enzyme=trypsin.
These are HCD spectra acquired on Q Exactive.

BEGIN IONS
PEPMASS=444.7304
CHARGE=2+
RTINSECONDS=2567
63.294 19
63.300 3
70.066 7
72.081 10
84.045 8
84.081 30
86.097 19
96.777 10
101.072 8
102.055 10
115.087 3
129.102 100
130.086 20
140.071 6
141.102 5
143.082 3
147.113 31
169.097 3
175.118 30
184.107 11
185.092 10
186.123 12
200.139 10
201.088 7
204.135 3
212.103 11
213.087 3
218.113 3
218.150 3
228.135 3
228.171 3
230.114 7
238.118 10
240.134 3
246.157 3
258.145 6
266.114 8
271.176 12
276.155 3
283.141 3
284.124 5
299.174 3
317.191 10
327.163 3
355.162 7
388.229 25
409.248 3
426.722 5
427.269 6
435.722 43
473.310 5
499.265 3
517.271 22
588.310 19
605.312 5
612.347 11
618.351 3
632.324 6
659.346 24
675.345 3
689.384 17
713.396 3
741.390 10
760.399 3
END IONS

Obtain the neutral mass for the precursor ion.
Using (m/z − 1.00728) × 2, the mass is 887.446 Da.

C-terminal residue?
R, arginine.

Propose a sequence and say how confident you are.
QTAAEAAAR
Confidence: confident, 99%

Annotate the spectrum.
E-H2O immonium 84.045
a1 101.072
E immonium 102.055
y1 175.118
b2-H2O 212.103
b2-NH3 213.087
b2 230.114
y2 246.157
b3-H2O 283.141
b3-NH3 284.124
y3 317.191
b4-NH3 355.162
y4 388.229
precursor-H2O 2+ 435.722
y5-H2O 499.265
y5 517.271
y6 588.310
y7 659.346
y8 760.399

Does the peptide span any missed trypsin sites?
None present.

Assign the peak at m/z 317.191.
It is y3 at m/z 317.191: the last 3 residues (AAR), charge 1+.